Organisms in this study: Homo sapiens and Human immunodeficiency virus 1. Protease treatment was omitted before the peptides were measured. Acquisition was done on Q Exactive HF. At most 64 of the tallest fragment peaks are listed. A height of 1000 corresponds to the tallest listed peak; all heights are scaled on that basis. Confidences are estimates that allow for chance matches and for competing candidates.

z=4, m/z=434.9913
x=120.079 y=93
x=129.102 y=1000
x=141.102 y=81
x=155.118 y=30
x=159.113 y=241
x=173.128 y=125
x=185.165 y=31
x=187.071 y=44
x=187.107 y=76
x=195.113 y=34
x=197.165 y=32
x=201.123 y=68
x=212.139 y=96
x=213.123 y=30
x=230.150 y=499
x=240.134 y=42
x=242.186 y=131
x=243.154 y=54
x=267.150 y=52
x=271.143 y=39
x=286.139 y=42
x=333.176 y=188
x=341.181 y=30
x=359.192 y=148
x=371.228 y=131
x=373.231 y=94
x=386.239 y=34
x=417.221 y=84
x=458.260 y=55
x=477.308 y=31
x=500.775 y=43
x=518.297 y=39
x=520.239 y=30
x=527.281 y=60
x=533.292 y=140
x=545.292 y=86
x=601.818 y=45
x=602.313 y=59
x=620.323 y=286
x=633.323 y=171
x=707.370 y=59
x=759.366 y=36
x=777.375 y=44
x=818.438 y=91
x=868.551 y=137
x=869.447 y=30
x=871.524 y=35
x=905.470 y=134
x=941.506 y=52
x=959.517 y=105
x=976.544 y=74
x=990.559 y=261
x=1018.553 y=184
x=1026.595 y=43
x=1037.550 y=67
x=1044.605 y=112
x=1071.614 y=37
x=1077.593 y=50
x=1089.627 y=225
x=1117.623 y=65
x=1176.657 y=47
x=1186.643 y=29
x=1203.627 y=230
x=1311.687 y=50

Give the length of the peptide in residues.
The peptide is 16 residues long.

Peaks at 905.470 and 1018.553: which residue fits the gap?
Delta = 113.083; match: leucine or isoleucine (L/I) (residue mass 113.084).

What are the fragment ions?
333.176 is y3; 533.292 is y5; 267.150 is y5^2; 620.323 is y6; 242.186 is b2; 371.228 is b3; 518.297 is b4; 633.323 is b5; 818.438 is b7; 905.470 is b8; 1018.553 is b9; 1117.623 is b10; 187.071 is y2-H2O; 602.313 is y6-H2O; 601.818 is y12-NH3^2; 500.775 is b9-H2O^2; 1186.643 is b11-H2O; 990.559 is a9; 1089.627 is a10; 341.181 is internal TKE-H2O; 359.192 is internal TKE; 386.239 is internal GKSL; 458.260 is internal VTKE; 520.239 is internal KEFD; 120.079 is immonium F

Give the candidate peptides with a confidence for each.
#1 LKEFDGKSLVSVTKEG	98%

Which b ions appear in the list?
b2, b3, b4, b5, b7, b8, b9 and b10.

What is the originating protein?
Heat shock protein HSP 90-beta (HSP90AB1, P08238, Homo sapiens), residues 525 to 540; the same sequence is also encoded elsewhere (other genes: 2).